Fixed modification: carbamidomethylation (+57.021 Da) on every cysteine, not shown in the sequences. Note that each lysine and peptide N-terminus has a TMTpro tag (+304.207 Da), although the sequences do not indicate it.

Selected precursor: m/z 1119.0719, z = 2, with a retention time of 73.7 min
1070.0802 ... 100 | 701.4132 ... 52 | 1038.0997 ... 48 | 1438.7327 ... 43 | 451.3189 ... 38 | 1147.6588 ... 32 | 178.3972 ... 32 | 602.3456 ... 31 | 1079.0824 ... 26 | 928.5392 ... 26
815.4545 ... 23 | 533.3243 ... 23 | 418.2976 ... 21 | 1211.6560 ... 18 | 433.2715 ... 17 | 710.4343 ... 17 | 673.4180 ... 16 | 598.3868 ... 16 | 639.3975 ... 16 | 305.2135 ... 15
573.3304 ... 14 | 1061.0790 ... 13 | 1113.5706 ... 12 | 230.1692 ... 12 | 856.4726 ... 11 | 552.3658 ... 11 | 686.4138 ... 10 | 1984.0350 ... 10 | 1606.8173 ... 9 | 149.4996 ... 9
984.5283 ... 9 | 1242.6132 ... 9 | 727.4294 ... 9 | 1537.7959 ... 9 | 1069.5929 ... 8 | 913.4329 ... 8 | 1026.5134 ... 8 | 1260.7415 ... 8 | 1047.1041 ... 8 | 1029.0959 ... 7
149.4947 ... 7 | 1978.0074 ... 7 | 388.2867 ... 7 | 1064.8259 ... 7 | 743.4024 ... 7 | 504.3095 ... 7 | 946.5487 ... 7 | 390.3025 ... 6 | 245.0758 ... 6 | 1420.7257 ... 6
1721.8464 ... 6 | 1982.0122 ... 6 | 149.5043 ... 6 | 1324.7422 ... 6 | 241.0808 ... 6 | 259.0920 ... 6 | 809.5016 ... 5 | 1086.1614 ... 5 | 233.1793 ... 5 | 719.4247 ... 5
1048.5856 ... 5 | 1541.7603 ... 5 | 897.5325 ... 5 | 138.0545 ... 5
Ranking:
  LDS(ph)VPVEEQEEFK (prob. 90%)
PTMs: phosphorylation on S3
Molecular formula: C84[13C]14H156N17[15N]4O35P
Mass error: +5.9 ppm
Intensity explained: 47%
From protein: Kinetochore protein Nuf2 (NUF2, Q9BZD4)
Location: 169-181
Organism: Homo sapiens
Neutral mass: 2236.129 Da
Peak identities: 241.0808 int. EE-H2O, 259.0920 int. EE, 305.2135 whole tag, 390.3025 a1+, 418.2976 b1+, 451.3189 y1+, 533.3243 b2+, 598.3868 y2+, 602.3456 b3-H3PO4+, 701.4132 b4-H3PO4+, 727.4294 y3+, 856.4726 y4+, 897.5325 b6-H3PO4+, 984.5283 y5+, 1070.0802 precursor-H3PO4++, 1113.5706 y6+, 1242.6132 y7+, 1420.7257 y9-H2O+, 1438.7327 y9+, 1537.7959 y10+, 1541.7603 b11-H3PO4+, 1606.8173 y11-H3PO4+, 1721.8464 y12-H3PO4+

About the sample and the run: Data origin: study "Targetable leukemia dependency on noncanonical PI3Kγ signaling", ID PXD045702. Sample organism: Homo sapiens. The sample: extract: phosphopeptide enrichment (Fe-NTA). Protease for the digest: trypsin. MS/MS on Orbitrap Fusion Lumos, fragmentation by HCD.